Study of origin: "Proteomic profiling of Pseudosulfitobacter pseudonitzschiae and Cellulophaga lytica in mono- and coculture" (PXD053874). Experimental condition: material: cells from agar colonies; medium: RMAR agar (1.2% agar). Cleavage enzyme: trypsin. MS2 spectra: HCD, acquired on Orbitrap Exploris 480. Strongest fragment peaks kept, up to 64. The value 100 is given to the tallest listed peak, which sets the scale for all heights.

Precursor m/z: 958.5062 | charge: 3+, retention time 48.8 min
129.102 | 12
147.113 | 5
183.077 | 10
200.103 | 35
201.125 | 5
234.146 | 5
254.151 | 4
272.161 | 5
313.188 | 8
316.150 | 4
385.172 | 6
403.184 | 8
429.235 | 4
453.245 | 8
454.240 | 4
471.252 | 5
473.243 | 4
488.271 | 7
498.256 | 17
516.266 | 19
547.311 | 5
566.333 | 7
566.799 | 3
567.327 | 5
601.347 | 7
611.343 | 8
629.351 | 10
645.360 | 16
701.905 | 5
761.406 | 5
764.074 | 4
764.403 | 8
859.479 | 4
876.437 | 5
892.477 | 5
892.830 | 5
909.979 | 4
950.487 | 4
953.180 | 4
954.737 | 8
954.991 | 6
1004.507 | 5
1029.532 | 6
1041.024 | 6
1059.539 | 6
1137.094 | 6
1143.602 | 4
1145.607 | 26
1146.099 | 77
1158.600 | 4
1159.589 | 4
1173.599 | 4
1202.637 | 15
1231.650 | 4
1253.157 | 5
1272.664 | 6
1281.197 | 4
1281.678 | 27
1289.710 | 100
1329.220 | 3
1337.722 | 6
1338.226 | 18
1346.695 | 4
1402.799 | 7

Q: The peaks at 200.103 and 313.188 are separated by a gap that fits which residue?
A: A gap of 113.085 fits leucine or isoleucine (L/I), residue mass 113.084.

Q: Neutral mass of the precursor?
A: From (m/z − 1.00728) × 3 we get 2872.497 Da.

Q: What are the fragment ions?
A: 129.10 is y1-H2O; 147.11 is y1; 183.08 is b2-NH3; 200.10 is b2; 234.15 is y2; 254.15 is internal LGT-H2O; 272.16 is internal LGT; 313.19 is b3; 453.25 is b5-H2O; 471.25 is b5; 473.24 is internal PLFD; 547.31 is y5; 566.33 is b6-H2O; 566.80 is y10++; 761.41 is y7; 876.44 is y8; 1004.51 is y9; 1137.09 is y20-NH3++; 1145.61 is y20++; 1231.65 is y11; 1272.66 is y23-NH3++; 1329.22 is y24-NH3++; 1337.72 is y24++; 1346.70 is y12

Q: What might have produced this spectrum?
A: AQLGTIPLFDKTLEDVKQDVDAEISK
Certainty: 90%

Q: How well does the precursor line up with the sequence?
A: Compared with the calculated m/z (958.5096), the error amounts to -3.5 ppm.